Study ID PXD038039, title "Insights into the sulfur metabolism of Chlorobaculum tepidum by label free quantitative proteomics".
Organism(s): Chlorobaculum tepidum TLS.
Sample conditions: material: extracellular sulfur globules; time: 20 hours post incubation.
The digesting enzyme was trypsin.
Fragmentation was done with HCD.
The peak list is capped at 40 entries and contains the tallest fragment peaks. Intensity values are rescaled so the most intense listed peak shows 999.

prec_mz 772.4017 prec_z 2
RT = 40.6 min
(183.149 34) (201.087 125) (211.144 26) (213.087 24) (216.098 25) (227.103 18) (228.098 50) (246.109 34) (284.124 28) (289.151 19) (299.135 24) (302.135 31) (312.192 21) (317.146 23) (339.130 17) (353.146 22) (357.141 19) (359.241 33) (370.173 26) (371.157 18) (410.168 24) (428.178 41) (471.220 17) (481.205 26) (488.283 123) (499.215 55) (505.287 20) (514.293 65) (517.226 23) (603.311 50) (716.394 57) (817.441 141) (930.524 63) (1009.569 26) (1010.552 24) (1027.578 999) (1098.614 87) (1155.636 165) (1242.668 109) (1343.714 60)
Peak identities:
- 183.149: int PL-CO
- 201.087: b2
- 211.144: int PL
- 216.098: int SGA
- 228.098: int TSG-H2O
- 246.109: int TSG
- 284.124: b3-H2O
- 302.135: b3
- 312.192: int PLT
- 317.146: int TSGA
- 359.241: y3
- 371.157: b4-H2O
- 428.178: b5-H2O
- 488.283: y4
- 499.215: b6-H2O
- 505.287: y9-H2O^2
- 514.293: y9^2
- 517.226: b6
- 603.311: y5
- 716.394: y6
- 817.441: y7
- 930.524: y8
- 1009.569: y9-H2O
- 1010.552: y9-NH3
- 1027.578: y9
- 1098.614: y10
- 1155.636: y11
- 1242.668: y12
- 1343.714: y13
Matches:
  AETSGAPLTLDEALR (99%)
Mods: none
Molecular formula: C65H110N18O25
Mass error: -0.1 ppm
Share of listed intensity explained: 92%
Backbone bonds with an ion: 11 of 14
Termini: one end was not made by the enzyme
Stretches of unproven order: A1-E2, A13-R15